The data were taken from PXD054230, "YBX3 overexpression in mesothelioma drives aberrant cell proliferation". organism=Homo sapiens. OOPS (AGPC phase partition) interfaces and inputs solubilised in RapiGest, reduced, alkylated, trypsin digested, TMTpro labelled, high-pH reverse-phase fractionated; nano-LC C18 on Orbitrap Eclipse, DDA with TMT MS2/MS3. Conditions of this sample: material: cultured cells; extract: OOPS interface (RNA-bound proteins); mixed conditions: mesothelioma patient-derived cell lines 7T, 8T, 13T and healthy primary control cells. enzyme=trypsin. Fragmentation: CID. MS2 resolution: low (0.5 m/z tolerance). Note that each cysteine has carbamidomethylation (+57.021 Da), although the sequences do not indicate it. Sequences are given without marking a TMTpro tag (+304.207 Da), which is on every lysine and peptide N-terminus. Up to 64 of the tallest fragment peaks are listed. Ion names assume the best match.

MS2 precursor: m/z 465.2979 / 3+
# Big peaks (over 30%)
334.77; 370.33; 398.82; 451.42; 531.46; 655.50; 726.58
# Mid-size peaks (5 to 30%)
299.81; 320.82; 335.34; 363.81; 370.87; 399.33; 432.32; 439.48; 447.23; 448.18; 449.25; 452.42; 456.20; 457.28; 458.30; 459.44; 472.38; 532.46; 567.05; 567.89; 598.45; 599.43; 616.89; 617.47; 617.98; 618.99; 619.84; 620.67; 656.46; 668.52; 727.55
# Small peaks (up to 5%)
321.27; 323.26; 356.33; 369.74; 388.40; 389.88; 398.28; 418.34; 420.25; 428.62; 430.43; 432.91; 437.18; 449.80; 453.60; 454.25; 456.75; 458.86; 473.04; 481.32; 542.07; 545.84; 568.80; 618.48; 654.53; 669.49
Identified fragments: 451.42 (y1); 598.45 (y2); 299.81 (y2++); 655.50 (y3); 726.58 (y4); 363.81 (y4++); 432.32 (y5++); 418.34 (b1); 531.46 (b2); 668.52 (b3); 334.77 (b3++); 370.33 (b4++); 398.82 (b5++); 472.38 (b6++); 459.44 (precursor-H2O+++); 452.42 (y1 isotope); 532.46 (b2 isotope); 599.43 (y2 isotope); 656.46 (y3 isotope); 669.49 (b3 isotope); 727.55 (y4 isotope)
Putative IDs:
* LLHAGFK (98%)
Molecular formula: C54[13C]14H110N12[15N]4O14; Precursor mass error: -1.4 ppm; Backbone bonds with an ion: 6 of 6; Neutral mass: 1392.872 Da; Order taken from the database: none